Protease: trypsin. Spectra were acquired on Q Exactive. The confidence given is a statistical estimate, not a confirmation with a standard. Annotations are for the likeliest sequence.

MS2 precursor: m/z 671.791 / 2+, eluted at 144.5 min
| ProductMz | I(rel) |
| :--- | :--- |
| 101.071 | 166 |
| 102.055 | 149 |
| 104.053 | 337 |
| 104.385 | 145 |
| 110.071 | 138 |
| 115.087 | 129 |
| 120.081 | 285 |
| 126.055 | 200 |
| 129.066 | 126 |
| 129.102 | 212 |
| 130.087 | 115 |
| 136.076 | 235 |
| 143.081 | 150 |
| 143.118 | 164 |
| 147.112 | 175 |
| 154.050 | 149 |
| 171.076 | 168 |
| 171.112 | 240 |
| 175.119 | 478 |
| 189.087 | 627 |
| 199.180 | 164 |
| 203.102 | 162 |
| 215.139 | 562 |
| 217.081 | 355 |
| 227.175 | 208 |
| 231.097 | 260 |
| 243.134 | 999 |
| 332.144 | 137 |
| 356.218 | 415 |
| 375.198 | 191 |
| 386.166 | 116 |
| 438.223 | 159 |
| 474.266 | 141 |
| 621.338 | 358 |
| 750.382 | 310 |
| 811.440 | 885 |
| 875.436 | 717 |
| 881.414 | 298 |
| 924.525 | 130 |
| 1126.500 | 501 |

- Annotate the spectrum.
  y1 +R = 175.119, y3 +AE = 375.198, y4 +V = 474.266, y5 +F = 621.338, y6 +E = 750.382, y7 +M = 881.414, y10 +GGM = 1126.500, b2 +SE = 217.081, a2 = 189.087, immonium E = 102.055, immonium M = 104.053, immonium F = 120.081

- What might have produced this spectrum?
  {"SEGGMMEFVAER": "99%"}

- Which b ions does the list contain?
  b2.

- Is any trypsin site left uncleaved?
  Zero.

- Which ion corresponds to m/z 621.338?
  m/z: 621.338 | Ion: y5 | Description: the last 5 residues (FVAER), charge 1+

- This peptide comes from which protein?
  DNA-directed RNA polymerase subunit beta (rpoB, Q7WRD9), residues 238 to 249.